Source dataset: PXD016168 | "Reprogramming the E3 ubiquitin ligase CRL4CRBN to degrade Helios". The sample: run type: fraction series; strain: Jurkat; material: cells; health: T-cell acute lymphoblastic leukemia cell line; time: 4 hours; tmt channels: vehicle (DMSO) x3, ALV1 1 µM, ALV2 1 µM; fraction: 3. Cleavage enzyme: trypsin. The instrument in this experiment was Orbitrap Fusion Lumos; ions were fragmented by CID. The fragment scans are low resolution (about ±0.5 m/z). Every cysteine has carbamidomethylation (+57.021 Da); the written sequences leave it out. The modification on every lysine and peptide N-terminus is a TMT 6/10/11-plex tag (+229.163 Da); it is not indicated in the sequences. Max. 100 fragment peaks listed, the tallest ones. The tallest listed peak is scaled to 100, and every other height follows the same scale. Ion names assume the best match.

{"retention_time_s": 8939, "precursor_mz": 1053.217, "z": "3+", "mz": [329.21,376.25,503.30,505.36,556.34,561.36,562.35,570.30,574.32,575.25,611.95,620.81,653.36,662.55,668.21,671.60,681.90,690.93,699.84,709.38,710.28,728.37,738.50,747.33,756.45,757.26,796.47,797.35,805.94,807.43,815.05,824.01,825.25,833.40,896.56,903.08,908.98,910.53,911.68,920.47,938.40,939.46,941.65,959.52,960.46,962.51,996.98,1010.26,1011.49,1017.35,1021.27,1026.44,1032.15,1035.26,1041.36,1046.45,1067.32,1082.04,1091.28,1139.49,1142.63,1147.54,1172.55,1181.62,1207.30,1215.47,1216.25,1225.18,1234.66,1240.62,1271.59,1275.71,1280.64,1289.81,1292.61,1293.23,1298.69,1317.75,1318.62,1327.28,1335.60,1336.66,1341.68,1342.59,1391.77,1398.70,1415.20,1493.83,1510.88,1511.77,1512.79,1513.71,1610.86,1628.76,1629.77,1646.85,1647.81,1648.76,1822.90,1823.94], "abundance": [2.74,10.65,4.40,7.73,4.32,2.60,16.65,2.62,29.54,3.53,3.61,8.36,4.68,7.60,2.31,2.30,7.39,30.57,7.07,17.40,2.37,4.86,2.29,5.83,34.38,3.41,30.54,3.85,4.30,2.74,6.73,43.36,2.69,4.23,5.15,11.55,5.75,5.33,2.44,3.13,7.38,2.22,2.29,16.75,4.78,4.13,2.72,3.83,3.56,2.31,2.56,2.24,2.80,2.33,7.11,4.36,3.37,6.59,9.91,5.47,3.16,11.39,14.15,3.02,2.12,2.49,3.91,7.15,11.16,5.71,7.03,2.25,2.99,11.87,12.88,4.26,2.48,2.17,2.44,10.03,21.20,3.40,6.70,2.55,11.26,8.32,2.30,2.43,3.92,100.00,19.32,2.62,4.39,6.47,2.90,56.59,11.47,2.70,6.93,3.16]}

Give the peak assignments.
1511.77 (b14), 1646.85 (y13), 824.01 (y13++), 756.45 (b14++), 690.93 (b13-H2O++), 796.47 (y5), 574.32 (b4), 1335.60 (y10), 1512.79 (b14 M+1), 709.38 (y4), 959.52 (y6), 562.35 (y3), 1172.55 (b22-H2O++), 1292.61 (y23++), 1289.81 (b24-H2O++), 903.08 (b17-H2O++), 1647.81 (y13 M+1), 1147.54 (y8), 1391.77 (b26++), 1234.66 (y9), 376.25 (y1), 1327.28 (b25++), 1091.28 (b21-H2O++), 620.81 (b11++), 1398.70 (b13), 505.36 (y2), 1225.18 (b23++), 699.84 (b13++), 1822.90 (b17), 1341.68 (b12), 908.98 (y15++), 1240.62 (b11), 1139.49 (b10), 896.56 (b8), 728.37 (b6), 960.46 (y6 M+1), 653.36 (b5-H2O), 503.30 (b3), 1046.45 (y7), 556.34 (b4-H2O), 962.51 (b18++), 797.35 (y5 M+1), 1010.26 (y17++), 575.25 (b4 M+1), 1336.66 (y10 M+1), 1823.94 (b17 M+1), 1181.62 (b22++), 807.43 (b7-H2O), 329.21 (b1), 1342.59 (b12 M+1), 1298.69 (b24++), 710.28 (y4 M+1), 1415.20 (y26++)

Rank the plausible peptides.
VSSAPGPADQTTGIPTITSTSYSFGEK
P(correct): 99%

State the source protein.
Centrosome-associated protein ALMS1 (ALMS1, Q8TCU4), residues 1550 to 1576.